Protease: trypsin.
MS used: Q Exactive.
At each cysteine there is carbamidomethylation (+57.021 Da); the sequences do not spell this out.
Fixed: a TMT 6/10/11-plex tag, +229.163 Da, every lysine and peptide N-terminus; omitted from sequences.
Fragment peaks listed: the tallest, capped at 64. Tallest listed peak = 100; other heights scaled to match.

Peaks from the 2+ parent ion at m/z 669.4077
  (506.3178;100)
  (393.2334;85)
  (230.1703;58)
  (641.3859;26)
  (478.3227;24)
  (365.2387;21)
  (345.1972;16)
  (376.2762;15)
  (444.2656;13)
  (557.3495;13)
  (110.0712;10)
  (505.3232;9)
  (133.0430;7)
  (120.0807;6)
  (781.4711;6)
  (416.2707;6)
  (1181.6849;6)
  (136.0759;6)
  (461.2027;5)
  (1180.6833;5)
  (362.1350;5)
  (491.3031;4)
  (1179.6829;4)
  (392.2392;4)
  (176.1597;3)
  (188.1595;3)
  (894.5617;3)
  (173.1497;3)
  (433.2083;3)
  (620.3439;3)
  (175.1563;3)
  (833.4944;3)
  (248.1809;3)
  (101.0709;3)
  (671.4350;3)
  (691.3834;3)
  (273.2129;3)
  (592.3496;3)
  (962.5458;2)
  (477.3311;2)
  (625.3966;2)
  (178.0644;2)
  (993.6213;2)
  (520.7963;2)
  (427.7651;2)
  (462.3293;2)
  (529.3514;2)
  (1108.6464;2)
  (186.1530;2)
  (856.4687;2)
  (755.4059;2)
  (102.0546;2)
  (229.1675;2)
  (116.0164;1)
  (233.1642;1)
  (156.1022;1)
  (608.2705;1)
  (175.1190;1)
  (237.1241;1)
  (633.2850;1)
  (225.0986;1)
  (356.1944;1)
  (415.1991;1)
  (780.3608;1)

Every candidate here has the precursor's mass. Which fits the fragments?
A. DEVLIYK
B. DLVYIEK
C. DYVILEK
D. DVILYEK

D, that is, DVILYEK.

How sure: fairly high
Annotation: 376.2762 y1 +K; 505.3232 y2 +E; 781.4711 y4 +LY; 894.5617 y5 +I; 993.6213 y6 +V; 345.1972 b1 +D; 444.2656 b2 +V; 557.3495 b3 +I; 833.4944 b5 +LY; 962.5458 b6 +E; 416.2707 a2; 529.3514 a3; 102.0546 Imm-E; 136.0759 Imm-Y; 230.1703 intact tag